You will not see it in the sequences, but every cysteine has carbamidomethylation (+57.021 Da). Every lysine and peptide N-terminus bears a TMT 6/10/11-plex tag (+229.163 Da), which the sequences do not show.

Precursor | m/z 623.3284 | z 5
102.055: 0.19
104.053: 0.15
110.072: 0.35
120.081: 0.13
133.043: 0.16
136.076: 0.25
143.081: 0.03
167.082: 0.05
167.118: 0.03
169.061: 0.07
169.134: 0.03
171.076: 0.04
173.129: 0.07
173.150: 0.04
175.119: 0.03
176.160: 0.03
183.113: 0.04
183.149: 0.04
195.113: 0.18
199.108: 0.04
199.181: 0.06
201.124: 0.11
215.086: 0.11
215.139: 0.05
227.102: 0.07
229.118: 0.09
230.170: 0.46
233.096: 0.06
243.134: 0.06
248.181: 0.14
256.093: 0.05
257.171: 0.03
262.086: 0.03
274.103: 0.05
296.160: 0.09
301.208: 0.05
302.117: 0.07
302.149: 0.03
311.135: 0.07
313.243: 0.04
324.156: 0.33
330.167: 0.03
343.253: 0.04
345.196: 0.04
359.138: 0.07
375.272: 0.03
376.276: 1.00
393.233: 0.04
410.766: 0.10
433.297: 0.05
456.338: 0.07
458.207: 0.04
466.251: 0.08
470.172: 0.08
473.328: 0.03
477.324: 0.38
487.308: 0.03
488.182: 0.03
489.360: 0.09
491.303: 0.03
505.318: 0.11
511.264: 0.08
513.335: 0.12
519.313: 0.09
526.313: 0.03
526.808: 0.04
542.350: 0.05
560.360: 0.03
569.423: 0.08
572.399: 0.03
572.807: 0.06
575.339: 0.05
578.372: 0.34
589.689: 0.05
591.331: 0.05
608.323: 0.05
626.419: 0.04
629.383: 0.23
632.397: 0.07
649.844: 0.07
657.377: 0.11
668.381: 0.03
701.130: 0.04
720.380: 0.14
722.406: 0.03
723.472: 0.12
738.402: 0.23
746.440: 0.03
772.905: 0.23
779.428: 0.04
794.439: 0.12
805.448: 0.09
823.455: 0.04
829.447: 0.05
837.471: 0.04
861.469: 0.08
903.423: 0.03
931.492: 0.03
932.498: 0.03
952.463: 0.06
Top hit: ALNEHHVNATLDLIEGSMTVCTTK (confidence 99%)
Modifications: only the fixed ones | Formula: C127[13C]8H224N34[15N]2O43S2 | Precursor error: -1.4 ppm | Share of listed intensity explained: 48% | Protein match: KRR1 small subunit processome component homolog (KRR1, Q13601) | Location: 82-105 | Organism: Homo sapiens | Measured neutral mass: 3111.606 Da | Stretches of unproven order: L2-E4, V7-N8, T10-D12, I14-T19
Explained peaks: imm. E at 102.055, imm. M at 104.053, imm. H at 110.072, imm. C(cam) at 133.043, intact tag at 230.170, int. EGS-18 at 256.093, int. EGS at 274.103, b1 at 301.208, int. TLD at 330.167, y1 at 376.276, b6^2+ at 466.251, y2 at 477.324, y3-18 at 560.360, b8^2+ at 572.807, y3 at 578.372, b9^2+ at 608.323, a4 at 629.383, b10-18^2+ at 649.844, b4 at 657.377, y4 at 738.402, b12^2+ at 772.905, b5 at 794.439, b13^2+ at 829.447, y5 at 837.471, b6 at 931.492, b6 isotope at 932.498

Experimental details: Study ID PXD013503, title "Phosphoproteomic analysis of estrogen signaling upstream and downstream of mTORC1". Sample origin: Homo sapiens. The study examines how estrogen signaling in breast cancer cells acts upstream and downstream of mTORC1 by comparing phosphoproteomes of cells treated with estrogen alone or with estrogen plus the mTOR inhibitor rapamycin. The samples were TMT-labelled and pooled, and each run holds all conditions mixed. Cells digested with trypsin, TMT-labelled, phosphopeptide-enriched and fractionated; LC-MS/MS on a Q Exactive. Experimental condition: strain: MCF-7; material: cells; mixed conditions: estrogen; estrogen plus rapamycin. The instrument was Q Exactive.